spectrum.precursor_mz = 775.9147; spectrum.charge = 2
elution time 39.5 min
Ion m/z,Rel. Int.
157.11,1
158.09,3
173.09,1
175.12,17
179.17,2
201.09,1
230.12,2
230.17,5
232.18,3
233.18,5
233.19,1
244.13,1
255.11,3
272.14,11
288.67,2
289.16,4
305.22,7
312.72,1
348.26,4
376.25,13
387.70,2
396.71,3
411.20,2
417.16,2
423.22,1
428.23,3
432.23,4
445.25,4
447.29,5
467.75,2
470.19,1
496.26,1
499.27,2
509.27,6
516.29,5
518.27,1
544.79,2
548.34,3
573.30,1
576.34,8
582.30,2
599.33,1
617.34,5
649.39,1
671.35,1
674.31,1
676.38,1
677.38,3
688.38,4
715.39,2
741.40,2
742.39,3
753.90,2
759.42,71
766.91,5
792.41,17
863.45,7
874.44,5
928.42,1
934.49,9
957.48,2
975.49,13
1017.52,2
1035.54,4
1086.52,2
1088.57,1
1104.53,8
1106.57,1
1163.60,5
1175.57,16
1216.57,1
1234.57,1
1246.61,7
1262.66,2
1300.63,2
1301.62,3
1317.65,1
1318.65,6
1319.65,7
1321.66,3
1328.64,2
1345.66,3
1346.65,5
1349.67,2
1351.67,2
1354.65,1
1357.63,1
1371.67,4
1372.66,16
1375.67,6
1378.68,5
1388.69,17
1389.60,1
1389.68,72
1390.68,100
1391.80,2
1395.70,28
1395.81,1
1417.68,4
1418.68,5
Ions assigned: [(175.12, "y1 +R"), (289.16, "y2 +N"), (445.25, "y4 +GV"), (516.29, "y5 +A"), (617.34, "y6 +T"), (688.38, "y7 +A"), (759.42, "y8 +A"), (874.44, "y9 +D"), (975.49, "y10 +T"), (1104.53, "y11 +E"), (1175.57, "y12 +A"), (376.25, "b1 +(+304.21)-A"), (447.29, "b2 +A"), (576.34, "b3 +E"), (677.38, "b4 +T"), (792.41, "b5 +D"), (863.45, "b6 +A"), (934.49, "b7 +A"), (1035.54, "b8 +T"), (1106.57, "b9 +A"), (1163.60, "b10 +G"), (1262.66, "b11 +V"), (157.11, "y1-H2O"), (158.09, "y1-NH3"), (272.14, "y2-NH3"), (428.23, "y4-NH3"), (499.27, "y5-NH3"), (599.33, "y6-H2O"), (671.35, "y7-NH3"), (741.40, "y8-H2O"), (742.39, "y8-NH3"), (957.48, "y10-H2O"), (1086.52, "y11-H2O"), (1017.52, "b8-H2O"), (1088.57, "b9-H2O"), (348.26, "a1"), (548.34, "a3"), (649.39, "a4"), (766.91, "p-H2O^2+"), (173.09, "AT internal"), (201.09, "AE internal"), (230.12, "TAG internal"), (244.13, "AAT internal"), (417.16, "AETD internal"), (305.22, "intact tag")]
Proposed peptide: (+304.21)-AAETDAATAGVNR
Probability: 99%
Mods: a TMTpro tag on the N-terminus
Elemental formula: C57[13C]7H108N18[15N]2O24
Precursor mass error: +8.2 ppm
Share of listed intensity explained: 44%
Taxon: Mus musculus
Measured neutral mass: 1549.815 Da
Stretches of unproven order: none

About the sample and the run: The sample analysed here came from Mus musculus. Conditions of this sample: run type: fraction series; material: hippocampus; fraction: 14. Digestion was done with trypsin. Acquisition: HCD on Orbitrap Exploris 480.